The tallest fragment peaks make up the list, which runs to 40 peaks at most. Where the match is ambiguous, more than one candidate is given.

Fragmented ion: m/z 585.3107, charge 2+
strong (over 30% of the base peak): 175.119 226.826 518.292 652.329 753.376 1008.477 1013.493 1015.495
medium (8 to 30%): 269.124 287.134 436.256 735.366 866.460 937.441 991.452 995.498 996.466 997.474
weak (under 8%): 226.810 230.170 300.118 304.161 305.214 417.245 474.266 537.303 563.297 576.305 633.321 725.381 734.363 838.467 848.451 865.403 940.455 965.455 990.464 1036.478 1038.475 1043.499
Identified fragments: y1 +R at 175.119, y2 +E at 304.161, y3 +I at 417.245, y4 +T at 518.292, y5 +D at 633.321, y6 +T at 734.363, b1 +[TMTpro]-M at 436.256, b2 +T at 537.303, b3 +D at 652.329, b4 +T at 753.376, b5 +I at 866.460, b6 +E at 995.498, y2-17 at 287.134, b4-18 at 735.366, b5-18 at 848.451, a4 at 725.381, a5 at 838.467, precursor-18(2+) at 576.305, intact tag at 305.214
Peptide call: [TMTpro]-MTDTIER 99%
Modified residues: a TMTpro tag on the N-terminus | Molecular formula: C42[13C]7H85N11[15N]2O17S | Calculated monoisotopic mass: 1168.6083 Da | Cleavages seen: 6 of 6 | Protein: TolB protein (Bd0632, Q6MQ52) | Location: 352-358 | Protein's organism: Bdellovibrio bacteriovorus | Residues whose order the peaks leave open: none

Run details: Source species: Bdellovibrio bacteriovorus HD100. Conditions of this sample: strain: HD100 and K-12 MG1655; material: cell pellet; genotype: wild type; medium: Ca/HEPES buffer. The digesting enzyme was trypsin. These spectra were measured on Orbitrap Fusion Lumos.